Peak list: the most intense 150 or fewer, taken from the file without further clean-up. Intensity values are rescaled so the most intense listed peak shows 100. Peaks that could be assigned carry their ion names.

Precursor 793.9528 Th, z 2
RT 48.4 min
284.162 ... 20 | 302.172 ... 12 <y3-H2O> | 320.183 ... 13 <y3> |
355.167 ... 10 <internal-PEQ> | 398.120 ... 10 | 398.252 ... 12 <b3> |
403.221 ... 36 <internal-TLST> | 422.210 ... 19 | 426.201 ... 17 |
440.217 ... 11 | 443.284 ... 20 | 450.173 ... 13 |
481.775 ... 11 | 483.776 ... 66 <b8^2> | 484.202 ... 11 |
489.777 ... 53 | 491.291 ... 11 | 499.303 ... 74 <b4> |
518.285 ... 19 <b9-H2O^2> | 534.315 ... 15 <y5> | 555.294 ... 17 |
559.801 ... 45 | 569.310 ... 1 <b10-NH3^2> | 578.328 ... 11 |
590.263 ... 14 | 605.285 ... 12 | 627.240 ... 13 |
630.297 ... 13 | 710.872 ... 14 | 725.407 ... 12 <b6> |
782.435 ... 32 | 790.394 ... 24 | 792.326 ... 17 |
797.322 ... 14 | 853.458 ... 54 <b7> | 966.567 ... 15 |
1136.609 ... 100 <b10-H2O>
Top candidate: RQLTPEQLSTLSTL (very high)
Modifications: none
Elemental formula: C68H119N19O24
Error: +14.8 ppm
Explained intensity: 49%
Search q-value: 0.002
Protein match: Receptor-type tyrosine-protein phosphatase-like N (Cadr_000007384, A0A5N4E784)
Location: 350-363
Precursor neutral mass: 1585.891 Da
Order taken from the database: R1-L3, P5-E6, T10-L11, S12-L14

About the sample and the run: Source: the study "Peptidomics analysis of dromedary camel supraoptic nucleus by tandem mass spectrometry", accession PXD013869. The sample was taken from Camelus dromedarius. Conditions of this sample: run type: fraction series; material: supraoptic nucleus; setting: summer; extract: aqueous 2,5-dihydroxybenzoic acid extract, C18 HPLC fraction. The peptides were analyzed without enzymatic digestion. The data come from impact HD.